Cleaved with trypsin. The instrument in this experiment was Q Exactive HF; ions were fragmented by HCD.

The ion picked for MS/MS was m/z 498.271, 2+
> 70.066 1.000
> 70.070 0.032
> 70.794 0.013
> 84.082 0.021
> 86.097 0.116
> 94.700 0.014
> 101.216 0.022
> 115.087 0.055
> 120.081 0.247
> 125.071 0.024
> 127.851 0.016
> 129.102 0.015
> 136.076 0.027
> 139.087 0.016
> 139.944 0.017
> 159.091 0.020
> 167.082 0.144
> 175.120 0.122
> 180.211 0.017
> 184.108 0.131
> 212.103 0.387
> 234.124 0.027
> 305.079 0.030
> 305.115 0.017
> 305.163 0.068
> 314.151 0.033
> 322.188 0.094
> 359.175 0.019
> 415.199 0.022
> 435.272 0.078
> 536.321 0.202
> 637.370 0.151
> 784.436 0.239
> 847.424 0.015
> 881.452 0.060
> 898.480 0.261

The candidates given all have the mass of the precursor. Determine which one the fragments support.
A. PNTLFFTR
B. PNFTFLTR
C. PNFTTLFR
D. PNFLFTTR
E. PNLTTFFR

C - PNFTTLFR.

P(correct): 99%
Peaks accounted for:
* 70.066 = imm. P
* 212.103 = b2
* 898.480 = y7
* 120.081 = imm. F
* 784.436 = y6
* 536.321 = y4
* 637.370 = y5
* 184.108 = a2
* 175.120 = y1
* 86.097 = imm. L/I
* 322.188 = y2
* 435.272 = y3
* 305.163 = y2-NH3
* 881.452 = y7-NH3
* 359.175 = b3